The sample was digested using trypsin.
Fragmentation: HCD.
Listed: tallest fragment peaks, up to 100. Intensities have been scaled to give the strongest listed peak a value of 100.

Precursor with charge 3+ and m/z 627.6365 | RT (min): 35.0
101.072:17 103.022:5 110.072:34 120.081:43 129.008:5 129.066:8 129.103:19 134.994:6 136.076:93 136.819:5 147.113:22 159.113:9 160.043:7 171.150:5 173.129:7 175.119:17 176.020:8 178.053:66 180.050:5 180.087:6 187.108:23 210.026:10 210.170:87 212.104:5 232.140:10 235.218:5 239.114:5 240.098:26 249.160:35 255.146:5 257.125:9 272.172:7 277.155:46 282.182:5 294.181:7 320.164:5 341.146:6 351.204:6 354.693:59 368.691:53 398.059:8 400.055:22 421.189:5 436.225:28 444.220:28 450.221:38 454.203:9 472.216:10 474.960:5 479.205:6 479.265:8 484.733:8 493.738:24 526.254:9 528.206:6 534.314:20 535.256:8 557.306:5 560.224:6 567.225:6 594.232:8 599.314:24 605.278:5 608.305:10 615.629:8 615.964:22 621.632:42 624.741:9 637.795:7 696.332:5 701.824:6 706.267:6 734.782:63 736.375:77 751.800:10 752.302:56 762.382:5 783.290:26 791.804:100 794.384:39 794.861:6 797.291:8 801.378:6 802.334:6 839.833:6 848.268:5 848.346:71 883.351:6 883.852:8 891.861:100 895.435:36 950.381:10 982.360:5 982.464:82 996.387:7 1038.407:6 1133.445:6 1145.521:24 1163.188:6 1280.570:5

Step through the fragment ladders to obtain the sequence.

Precursor at m/z 627.6365 and 3+, hence neutral mass 1879.888 Da.

y ions, from the C-terminus, starting at water plus a proton (19.018):
y1 147.113: +128.095 = K
y2 294.181: +147.068 = F
y3 351.204: +57.023 = G
y4 479.265: +128.061 = Q
y5 608.305: +129.040 = E
y6 794.384: +186.079 = W
y7 895.435: +101.051 = T
y8 982.464: +87.029 = S
y9 1145.521: +163.057 = Y
Last y ion to whole peptide (MH+): 735.37 = a stretch that the mass alone does not identify

The b ions, taken from the N-terminus, build up from a proton (1.007):
b ion 599.314: +598.307 = a stretch that the mass alone does not identify
b ion 736.375: +137.061 = H

That gives [598.307]HYSTWEQGFK; these steps do not settle the rest.

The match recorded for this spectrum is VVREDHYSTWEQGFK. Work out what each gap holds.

VVRED weighs 598.307, for the gap of 598.307.
Whole peptide: calculated 1879.885 Da, measured 1879.888.

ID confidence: 99%
Fragment assignments: 147.113 -> y1+, 294.181 -> y2+, 351.204 -> y3+, 479.265 -> y4+, 608.305 -> y5+, 794.384 -> y6+, 895.435 -> y7+, 982.464 -> y8+, 1145.521 -> y9+, 599.314 -> b5+, 736.375 -> b6+, 368.691 -> b6++, 450.221 -> b7++, 493.738 -> b8++, 701.824 -> b11++, 129.103 -> y1-H2O+, 277.155 -> y2-NH3+, 484.733 -> b8-H2O++, 535.256 -> b9-H2O++, 171.150 -> a2+, 621.632 -> precursor-H2O+++, 101.072 -> Q immonium, 110.072 -> H immonium, 120.081 -> F immonium, 136.076 -> Y immonium